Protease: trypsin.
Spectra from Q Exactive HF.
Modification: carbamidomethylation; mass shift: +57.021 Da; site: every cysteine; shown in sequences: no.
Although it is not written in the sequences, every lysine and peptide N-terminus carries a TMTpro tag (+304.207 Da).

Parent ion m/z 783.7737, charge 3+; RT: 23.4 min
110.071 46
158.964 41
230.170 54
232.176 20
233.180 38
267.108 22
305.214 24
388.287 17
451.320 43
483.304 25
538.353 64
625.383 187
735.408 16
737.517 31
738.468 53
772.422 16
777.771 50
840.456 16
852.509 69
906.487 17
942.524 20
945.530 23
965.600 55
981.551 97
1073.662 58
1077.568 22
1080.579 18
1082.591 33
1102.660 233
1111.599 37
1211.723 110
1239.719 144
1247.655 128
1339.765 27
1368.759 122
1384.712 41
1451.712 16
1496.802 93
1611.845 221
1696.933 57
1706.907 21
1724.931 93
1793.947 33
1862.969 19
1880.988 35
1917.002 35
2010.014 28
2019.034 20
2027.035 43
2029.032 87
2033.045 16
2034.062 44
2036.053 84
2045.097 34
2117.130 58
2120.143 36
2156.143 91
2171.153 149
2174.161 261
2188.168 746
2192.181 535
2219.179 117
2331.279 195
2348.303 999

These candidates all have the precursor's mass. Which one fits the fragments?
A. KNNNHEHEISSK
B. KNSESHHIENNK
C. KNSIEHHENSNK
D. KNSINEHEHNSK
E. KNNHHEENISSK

Candidate E, KNNHHEENISSK. Series b and y, matched ions: 11 for A, 2 for B, 2 for C, 4 for D and 17 for E.

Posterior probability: 0.99
Peak labels: 110.071 [Imm-H], 305.214 [whole tag], 451.320 [y1+], 483.304 [b3++], 538.353 [y2+], 625.383 [y3+], 737.517 [b1+], 738.468 [y4+], 777.771 [precursor-H2O+++], 852.509 [y5+], 906.487 [b10++], 965.600 [b3+], 981.551 [y6+], 1102.660 [b4+], 1211.723 [a5+], 1239.719 [b5+], 1247.655 [y8+], 1368.759 [b6+], 1384.712 [y9+], 1611.845 [b8+], 1696.933 [a9+], 1706.907 [b9-H2O+], 1724.931 [b9+], 1793.947 [b10-H2O+], 1880.988 [b11-H2O+]